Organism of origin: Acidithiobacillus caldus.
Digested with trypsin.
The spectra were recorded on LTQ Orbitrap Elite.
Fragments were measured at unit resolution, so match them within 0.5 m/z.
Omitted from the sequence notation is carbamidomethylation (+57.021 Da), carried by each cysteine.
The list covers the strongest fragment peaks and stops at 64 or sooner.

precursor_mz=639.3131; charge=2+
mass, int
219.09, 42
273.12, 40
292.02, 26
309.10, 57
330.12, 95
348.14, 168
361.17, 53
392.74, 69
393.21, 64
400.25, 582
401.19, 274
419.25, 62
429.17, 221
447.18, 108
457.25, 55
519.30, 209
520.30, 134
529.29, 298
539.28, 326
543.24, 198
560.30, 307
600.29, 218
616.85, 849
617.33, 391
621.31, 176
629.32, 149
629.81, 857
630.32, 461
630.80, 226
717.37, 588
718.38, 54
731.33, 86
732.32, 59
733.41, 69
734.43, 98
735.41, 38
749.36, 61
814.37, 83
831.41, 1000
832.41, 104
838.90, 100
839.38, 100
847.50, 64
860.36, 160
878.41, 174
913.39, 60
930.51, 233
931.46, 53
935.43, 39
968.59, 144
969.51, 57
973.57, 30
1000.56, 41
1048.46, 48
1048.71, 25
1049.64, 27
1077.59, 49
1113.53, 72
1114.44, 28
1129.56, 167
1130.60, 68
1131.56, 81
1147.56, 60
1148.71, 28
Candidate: EAFVNGMEPGVK, 0.99
Mods: none; Monoisotopic mass: 1276.6122 Da; Error: -0.4 ppm; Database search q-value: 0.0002; Neutral mass: 1276.612 Da; Stretches of unproven order: E1-A2, G6-M7, P9-V11
Fragment annotation: y4+ at 400.25, y5+ at 529.29, y7+ at 717.37, y8+ at 831.41, y9+ at 930.51, y10+ at 1077.59, y10++ at 539.28, b3+ at 348.14, b4+ at 447.18, b7+ at 749.36, b8+ at 878.41, b11+ at 1131.56, y8-NH3+ at 814.37, y9-NH3+ at 913.39, b3-H2O+ at 330.12, b4-H2O+ at 429.17, b5-H2O+ at 543.24, b6-H2O+ at 600.29, b7-H2O+ at 731.33, b8-H2O+ at 860.36, b11-H2O+ at 1113.53, a4+ at 419.25, precursor-H2O++ at 629.81, y7+ isotope at 718.38, y8+ isotope at 832.41, y9+ isotope at 931.46